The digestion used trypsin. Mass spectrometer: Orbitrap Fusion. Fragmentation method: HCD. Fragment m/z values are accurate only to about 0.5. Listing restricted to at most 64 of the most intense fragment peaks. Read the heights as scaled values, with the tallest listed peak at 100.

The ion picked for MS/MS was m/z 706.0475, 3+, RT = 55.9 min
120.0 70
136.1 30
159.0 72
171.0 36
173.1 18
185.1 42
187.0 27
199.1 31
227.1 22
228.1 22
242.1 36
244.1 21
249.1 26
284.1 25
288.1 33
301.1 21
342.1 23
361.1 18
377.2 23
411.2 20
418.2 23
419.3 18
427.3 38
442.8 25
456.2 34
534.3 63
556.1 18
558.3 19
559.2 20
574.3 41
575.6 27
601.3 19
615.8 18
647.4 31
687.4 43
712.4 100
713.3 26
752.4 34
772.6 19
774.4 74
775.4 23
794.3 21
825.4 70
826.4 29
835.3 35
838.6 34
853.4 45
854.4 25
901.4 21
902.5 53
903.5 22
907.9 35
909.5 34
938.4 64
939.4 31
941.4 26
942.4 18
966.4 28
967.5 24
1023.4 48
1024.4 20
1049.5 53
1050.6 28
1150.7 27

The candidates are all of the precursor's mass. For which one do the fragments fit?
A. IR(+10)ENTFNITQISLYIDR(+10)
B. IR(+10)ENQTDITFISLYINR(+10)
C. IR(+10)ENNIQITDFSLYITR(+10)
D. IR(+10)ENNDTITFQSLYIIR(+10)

Answer: D

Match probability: 99%
Fragment ions:
y6: 774.4
imm(F): 120.0
b9^2+: 534.3
y7: 902.5
y8: 1049.5
b7 or b14^2+: 853.4
y5: 687.4
y1: 185.1
y4: 574.3
b7^2+: 427.3
b7-H2O: 835.3
b6: 752.4
imm(Y): 136.1
y8 iso1: 1050.6
b8 or b16^2+: 966.4
y9: 1150.7
y6 iso1: 775.4
y7 iso1: 903.5
b15-NH3^2+ or b15-H2O^2+: 901.4
y3: 411.2